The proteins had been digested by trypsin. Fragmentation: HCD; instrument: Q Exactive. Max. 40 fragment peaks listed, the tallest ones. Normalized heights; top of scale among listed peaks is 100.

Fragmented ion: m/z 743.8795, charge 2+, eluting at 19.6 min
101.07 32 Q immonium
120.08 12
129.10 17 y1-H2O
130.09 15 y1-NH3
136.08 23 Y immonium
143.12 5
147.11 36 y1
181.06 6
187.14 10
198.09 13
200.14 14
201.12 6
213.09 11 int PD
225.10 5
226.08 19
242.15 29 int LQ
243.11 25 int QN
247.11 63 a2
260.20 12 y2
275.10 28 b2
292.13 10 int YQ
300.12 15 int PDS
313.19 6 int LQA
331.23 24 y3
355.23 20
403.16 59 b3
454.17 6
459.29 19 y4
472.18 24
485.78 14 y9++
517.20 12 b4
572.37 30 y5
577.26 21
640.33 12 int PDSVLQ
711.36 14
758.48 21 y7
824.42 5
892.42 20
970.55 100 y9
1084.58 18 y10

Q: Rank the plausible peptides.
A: (-17.03)-QYQNPDSVLQALK (confidence 0.99)